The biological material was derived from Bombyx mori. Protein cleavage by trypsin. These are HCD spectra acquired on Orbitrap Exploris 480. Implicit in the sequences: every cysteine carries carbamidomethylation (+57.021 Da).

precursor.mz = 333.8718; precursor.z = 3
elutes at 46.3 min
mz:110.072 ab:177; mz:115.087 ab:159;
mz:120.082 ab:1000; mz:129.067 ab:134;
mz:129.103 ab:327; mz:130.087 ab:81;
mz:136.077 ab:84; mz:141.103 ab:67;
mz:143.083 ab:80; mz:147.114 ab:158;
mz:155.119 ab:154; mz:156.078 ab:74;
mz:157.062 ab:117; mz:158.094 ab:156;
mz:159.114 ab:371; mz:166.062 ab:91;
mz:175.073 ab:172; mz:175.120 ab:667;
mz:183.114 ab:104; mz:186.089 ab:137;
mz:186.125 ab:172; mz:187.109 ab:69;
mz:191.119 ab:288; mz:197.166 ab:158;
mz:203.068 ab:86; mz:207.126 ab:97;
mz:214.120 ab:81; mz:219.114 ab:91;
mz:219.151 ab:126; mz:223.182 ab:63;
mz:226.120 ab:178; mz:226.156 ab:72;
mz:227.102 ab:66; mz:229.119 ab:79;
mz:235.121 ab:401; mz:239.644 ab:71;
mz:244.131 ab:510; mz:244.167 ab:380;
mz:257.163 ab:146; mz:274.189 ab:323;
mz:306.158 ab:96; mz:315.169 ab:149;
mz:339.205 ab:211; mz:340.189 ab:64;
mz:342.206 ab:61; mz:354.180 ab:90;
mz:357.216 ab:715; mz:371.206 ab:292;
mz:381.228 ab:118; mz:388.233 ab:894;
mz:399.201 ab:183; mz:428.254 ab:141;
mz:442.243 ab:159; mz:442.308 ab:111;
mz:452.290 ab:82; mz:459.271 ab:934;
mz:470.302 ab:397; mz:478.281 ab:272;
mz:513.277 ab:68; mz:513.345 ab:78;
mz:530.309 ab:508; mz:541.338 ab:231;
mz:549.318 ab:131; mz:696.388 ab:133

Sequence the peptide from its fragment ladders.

Since the precursor at m/z 333.8718 has charge 3+, its neutral mass is 998.594 Da.

y ions read from the C-terminal end; the starting point is water plus a proton (19.018):
y1 175.120: +156.102 = R
y2 274.189: +99.069 = V
y3 388.233: +114.044 = N
y4 459.271: +71.038 = A
y5 530.309: +71.038 = A
Delta mass, final y ion to intact peptide (MH+): 469.29 = an open gap

b ladder, read from the N-terminal end, beginning with a proton (1.007):
b2 244.131: +243.124 = possibly D + K, or R + S (order not shown)
b3 357.216: +113.085 = L/I
b4 470.302: +113.086 = L/I
b5 541.338: +71.036 = A

Putting the steps together: {243.124}LLAANVR. This is not a full sequence. L is written for L/I.

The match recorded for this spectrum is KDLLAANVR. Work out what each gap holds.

243.124 = KD (calculated 243.122)
The peptide's calculated mass is 998.587 Da.

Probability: 99%
Peak identities: 115.087: int AA-CO; 143.083: int AA; 158.094: y1-NH3; 175.120: y1; 186.089: int AN; 186.125: int NV-CO; 214.120: int NV; 226.120: b2-H2O; 227.102: b2-NH3; 229.119: int DL; 244.131: b2; 257.163: y2-NH3; 274.189: y2; 339.205: b3-H2O; 340.189: b3-NH3; 342.206: int DLL; 357.216: b3; 371.206: y3-NH3; 388.233: y3; 442.243: y4-NH3; 442.308: a4; 452.290: b4-H2O; 459.271: y4; 470.302: b4; 513.277: y5-NH3; 513.345: a5; 530.309: y5; 541.338: b5
Another precursor seems to contribute: DSVFAPHPK/3 at m/z 333.18, with 147.114: y1; 203.068: b2; 244.167: y2; 381.228: y3; 478.281: y4; 549.318: y5; 696.388: y6